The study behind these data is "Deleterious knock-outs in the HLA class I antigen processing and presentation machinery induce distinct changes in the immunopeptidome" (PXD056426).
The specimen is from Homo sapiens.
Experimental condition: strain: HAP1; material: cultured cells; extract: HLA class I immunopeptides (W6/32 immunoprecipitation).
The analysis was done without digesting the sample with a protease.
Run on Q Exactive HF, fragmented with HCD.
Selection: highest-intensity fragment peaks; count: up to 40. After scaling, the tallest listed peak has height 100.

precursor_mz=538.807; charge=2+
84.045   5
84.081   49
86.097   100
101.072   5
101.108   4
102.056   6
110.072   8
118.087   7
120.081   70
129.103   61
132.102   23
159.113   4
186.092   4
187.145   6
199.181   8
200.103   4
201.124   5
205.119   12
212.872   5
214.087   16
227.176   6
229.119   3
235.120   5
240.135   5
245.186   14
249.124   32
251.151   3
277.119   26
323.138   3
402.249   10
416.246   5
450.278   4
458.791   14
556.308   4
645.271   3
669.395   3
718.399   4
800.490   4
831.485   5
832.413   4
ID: FEVEKQALL (confidence 65%) / VTINAGFELL (confidence 20%)
Another sequence also explains some of the peaks.
Neutral mass: 1075.599 Da
Labelled peaks, taking the likeliest candidate: 86.10 is imm L/I; 120.08 is imm F; 84.08 is imm K-NH3; 249.12 is a2; 277.12 is b2; 132.10 is y1; 245.19 is y2; 227.18 is y2-H2O; 102.06 is imm E; 84.05 is imm E-H2O; 201.12 is int(EV-CO); 101.07 is imm Q; 800.49 is y7; 200.10 is int(QA); 101.11 is imm K; 229.12 is int(EV)